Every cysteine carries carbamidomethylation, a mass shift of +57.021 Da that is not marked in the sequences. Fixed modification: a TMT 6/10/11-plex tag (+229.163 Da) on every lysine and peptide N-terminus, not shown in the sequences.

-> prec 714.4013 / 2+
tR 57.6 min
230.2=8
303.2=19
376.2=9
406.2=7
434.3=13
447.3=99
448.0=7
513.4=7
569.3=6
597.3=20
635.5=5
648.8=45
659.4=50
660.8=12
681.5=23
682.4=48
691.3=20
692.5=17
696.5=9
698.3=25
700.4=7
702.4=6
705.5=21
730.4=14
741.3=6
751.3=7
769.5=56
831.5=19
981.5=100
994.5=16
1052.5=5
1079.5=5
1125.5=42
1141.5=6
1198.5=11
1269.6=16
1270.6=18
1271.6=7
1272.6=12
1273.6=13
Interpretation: GFYTAPDAK (prob. 0.99)
Calculated mass: 1426.7862 Da
Precursor mass error: +1.3 ppm
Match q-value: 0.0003
Protein's organism: Homo sapiens
Order not fixed by the main ion series: P6-D7
Peak assignments:
376.2  y1
406.2  a2
434.3  b2
447.3  y2
569.3  a3
597.3  b3
659.4  y4
698.3  b4
705.5  precursor-H2O²⁺
730.4  y5
741.3  a5
751.3  b5-H2O
769.5  b5
831.5  y6
981.5  b7
994.5  y7
1052.5  b8
1141.5  y8

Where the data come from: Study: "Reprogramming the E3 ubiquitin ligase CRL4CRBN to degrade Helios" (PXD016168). The sample originates from Homo sapiens. Recorded for this sample: run type: fraction series; strain: Jurkat; material: cells; health: T-cell acute lymphoblastic leukemia cell line; time: 4 hours; tmt channels: vehicle (DMSO) x3, ALV1 1 µM, ALV2 1 µM; fraction: 5. Digestion of the proteins employed trypsin. Fragmentation was carried out by CID, with Orbitrap Fusion Lumos as the instrument. The fragment scans are low resolution (about ±0.5 m/z).